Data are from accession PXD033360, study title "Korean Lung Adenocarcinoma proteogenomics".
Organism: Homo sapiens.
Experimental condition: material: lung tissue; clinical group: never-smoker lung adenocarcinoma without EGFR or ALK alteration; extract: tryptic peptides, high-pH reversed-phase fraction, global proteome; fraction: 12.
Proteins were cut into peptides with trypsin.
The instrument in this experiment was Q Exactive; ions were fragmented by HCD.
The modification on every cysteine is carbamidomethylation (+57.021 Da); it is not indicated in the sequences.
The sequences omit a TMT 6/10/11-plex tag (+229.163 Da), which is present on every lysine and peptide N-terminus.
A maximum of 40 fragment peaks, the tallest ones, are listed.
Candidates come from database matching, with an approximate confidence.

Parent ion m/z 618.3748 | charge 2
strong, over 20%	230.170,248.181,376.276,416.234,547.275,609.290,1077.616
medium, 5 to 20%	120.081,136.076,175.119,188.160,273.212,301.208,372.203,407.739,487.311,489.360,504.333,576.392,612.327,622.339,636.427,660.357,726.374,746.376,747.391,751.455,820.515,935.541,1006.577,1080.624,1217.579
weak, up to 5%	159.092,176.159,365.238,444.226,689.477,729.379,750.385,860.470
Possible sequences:
1) ADMISLK [high, 99%]
PTMs: only the fixed ones
Mass error: -0.8 ppm
Intensity explained: 56%
Backbone bonds with an ion: 6 of 6
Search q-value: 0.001
Protein's organism: Homo sapiens
Peaks accounted for: y_1 at 376.276, y_2 at 489.360, y_3 at 576.392, y_4 at 689.477, y_5 at 820.515, y_6 at 935.541, b_1 at 301.208, b_2 at 416.234, b_3 at 547.275, b_4 at 660.357, b_5 at 747.391, b_6 at 860.470, b_5-H2O at 729.379, a_1 at 273.212, tag ion at 230.170